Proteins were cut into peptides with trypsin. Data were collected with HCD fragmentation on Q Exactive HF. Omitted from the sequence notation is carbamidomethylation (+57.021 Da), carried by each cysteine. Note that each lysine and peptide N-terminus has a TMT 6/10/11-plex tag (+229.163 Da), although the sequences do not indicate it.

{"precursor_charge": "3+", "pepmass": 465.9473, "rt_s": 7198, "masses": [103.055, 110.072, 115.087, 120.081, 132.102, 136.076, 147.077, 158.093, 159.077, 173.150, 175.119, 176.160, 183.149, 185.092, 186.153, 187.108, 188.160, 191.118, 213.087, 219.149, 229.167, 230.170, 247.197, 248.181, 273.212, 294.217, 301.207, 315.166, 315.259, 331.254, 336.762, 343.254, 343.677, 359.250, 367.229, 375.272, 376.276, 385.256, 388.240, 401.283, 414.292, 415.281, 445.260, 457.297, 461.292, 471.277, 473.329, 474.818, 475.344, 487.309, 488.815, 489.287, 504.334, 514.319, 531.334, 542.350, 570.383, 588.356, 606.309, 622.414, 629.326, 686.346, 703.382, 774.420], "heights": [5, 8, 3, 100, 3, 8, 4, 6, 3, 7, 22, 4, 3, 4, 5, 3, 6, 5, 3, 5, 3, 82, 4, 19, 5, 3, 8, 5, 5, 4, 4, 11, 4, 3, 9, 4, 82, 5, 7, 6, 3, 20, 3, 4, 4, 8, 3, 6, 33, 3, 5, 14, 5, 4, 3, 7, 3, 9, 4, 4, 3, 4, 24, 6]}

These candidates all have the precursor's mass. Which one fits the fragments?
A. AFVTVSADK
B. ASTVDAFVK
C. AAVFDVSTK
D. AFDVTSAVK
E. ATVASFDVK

B, sequence ASTVDAFVK. Matched ions (b and y): 2 for A, 9 for B, 2 for C, 3 for D and 3 for E.

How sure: 99%
Interpreted peaks: imm(F) at 120.081 | whole tag at 230.170 | a1 at 273.212 | b1 at 301.207 | y1-NH3 at 359.250 | y1 at 376.276 | b2 at 388.240 | a3 at 461.292 | b3-H2O at 471.277 | y2 at 475.344 | b3 at 489.287 | b4 at 588.356 | y3 at 622.414 | b5 at 703.382 | b6 at 774.420